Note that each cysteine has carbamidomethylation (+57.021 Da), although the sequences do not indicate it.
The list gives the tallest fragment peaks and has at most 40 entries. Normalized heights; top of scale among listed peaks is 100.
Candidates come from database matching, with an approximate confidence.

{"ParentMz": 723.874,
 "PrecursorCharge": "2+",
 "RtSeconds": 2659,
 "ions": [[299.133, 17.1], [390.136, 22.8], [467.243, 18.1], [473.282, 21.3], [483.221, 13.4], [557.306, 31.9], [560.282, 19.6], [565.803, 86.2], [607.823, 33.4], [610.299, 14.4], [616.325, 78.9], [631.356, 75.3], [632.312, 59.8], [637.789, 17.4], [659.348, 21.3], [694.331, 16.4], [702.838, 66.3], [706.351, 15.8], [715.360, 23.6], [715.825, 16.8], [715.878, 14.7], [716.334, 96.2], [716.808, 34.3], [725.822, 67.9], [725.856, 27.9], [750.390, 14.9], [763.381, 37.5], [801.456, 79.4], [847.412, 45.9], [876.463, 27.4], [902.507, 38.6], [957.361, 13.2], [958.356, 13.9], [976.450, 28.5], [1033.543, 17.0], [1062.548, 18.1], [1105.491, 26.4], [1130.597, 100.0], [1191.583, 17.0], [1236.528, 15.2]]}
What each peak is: y5 at 473.282, y7 at 631.356, y9 at 801.456, y10 at 902.507, y11 at 1033.543, y12 at 1130.597, y12²⁺ at 565.803, y13²⁺ at 616.325, b3-H2O at 299.133, precursor-NH3²⁺ at 715.360
What it could be:
1. NTTPMTGISAGLGGR(me)	good
PTMs: methylation on R15 | Bonds covered: 7 of 14 | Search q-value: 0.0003 | Precursor neutral mass: 1445.733 Da | Order taken from the database: N1-T2, G7-I8, S9-A10, G11-R15

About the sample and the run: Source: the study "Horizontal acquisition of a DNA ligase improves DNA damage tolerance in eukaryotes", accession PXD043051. The sample under study is from Adineta vaga. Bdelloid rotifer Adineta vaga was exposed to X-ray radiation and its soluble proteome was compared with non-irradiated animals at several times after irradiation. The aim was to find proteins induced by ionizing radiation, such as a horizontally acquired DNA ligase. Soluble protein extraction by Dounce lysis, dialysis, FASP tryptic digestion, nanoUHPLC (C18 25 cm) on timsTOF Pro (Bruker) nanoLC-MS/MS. Sample details: material: whole animal soluble protein extract. enzyme=trypsin. The data come from timsTOF Pro.